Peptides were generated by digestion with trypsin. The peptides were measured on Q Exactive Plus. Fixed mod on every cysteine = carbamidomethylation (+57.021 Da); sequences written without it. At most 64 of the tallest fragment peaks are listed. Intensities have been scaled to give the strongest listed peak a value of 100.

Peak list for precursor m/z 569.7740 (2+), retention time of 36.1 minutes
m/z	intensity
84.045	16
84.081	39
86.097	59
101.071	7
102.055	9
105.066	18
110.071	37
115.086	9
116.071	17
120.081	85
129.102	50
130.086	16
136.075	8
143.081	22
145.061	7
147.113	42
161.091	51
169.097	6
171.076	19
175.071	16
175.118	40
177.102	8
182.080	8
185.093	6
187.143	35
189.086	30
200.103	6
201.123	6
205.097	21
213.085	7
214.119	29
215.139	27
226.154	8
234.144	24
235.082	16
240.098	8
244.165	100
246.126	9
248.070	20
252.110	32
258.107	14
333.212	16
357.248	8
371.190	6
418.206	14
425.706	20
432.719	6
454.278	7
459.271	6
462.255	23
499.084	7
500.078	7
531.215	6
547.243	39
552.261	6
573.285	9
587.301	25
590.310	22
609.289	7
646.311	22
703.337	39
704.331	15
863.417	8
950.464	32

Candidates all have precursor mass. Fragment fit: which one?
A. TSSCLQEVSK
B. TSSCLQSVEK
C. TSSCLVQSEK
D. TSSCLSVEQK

Option: A; peptide: TSSCLQEVSK. Match counts for b and y ions: 8 for A, 6 for B, 5 for C and 5 for D.

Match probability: 99%
Peak annotations: {"84.05": "imm E-H2O", "84.08": "imm K-NH3", "86.10": "imm L/I", "101.07": "imm Q", "102.06": "imm E", "129.10": "y1-H2O", "130.09": "y1-NH3", "147.11": "y1", "161.09": "a2", "171.08": "b2-H2O", "189.09": "b2", "234.14": "y2", "258.11": "b3-H2O", "333.21": "y3", "371.19": "LQE internal", "462.26": "y4", "531.22": "b5-H2O", "573.29": "y5-NH3", "590.31": "y5", "863.42": "y7", "950.46": "y8"}